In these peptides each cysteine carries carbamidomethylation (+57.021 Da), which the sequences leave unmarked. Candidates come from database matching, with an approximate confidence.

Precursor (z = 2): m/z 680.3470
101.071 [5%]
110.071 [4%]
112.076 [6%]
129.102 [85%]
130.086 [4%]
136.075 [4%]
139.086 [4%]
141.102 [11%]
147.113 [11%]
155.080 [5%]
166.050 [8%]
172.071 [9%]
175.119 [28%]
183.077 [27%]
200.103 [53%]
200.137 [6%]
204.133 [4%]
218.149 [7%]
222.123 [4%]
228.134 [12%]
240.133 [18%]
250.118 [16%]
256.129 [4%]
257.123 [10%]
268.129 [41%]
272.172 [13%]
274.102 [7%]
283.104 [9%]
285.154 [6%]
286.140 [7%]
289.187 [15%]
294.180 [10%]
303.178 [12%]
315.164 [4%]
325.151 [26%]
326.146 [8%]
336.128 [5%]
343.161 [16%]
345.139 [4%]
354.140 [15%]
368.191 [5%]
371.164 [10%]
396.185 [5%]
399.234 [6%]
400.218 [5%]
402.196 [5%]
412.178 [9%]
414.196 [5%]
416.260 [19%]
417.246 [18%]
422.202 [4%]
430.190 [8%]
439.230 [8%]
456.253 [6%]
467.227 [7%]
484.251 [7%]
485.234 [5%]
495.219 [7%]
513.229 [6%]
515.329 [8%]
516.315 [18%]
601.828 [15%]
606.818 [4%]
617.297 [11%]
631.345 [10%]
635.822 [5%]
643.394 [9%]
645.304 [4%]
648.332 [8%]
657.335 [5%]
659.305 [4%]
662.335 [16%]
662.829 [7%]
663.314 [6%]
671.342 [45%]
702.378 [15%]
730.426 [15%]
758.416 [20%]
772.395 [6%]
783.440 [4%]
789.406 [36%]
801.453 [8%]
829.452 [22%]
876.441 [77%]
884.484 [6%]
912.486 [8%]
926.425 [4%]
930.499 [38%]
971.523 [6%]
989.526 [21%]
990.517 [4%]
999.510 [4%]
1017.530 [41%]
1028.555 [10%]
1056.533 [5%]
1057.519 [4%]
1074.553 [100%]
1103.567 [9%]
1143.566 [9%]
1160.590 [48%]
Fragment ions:
147.11: y1
218.15: y2
289.19: y3
417.25: y4
516.32: y5
631.35: y6
702.38: y7
789.41: y8
876.44: y9
989.53: y10
1103.57: y11
1160.59: y12
200.10: b2
257.12: b3
371.16: b4
484.25: b5
129.10: y1-18
130.09: y1-17
200.14: y2-18
399.23: y4-18
400.22: y4-17
971.52: y10-18
1143.57: y12-17
635.82: y13-18^2
183.08: b2-17
354.14: b4-17
467.23: b5-17
926.43: b10-17
456.25: a5
671.34: p-18^2
274.10: internal-SAD
285.15: internal-GNL
286.14: internal-ADV
315.16: internal-NLS
343.16: internal-DVQ
402.20: internal-NLSS
414.20: internal-ADVQ
101.07: immonium Q
Proposed peptide: AQGNLSSADVQAAK (very high)
Formula: C55H94N18O22 | Monoisotopic mass: 1358.6790 Da | Error: +0.3 ppm | Intensity explained: 47% | From protein: Cytochrome b-c1 complex subunit 2, mitochondrial (Uqcrc2, Q9DB77) | Residues: 362-375 | Protein's organism: Mus musculus

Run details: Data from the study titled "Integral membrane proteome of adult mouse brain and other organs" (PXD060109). The origin of the sample is Mus musculus. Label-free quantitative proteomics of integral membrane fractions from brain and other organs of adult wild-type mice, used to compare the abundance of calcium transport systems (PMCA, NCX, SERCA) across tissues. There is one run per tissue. The sample: genotype: wild type; material: heart; extract: integral membrane fraction (carbonate-extracted); time: adult. Digestion enzyme: trypsin.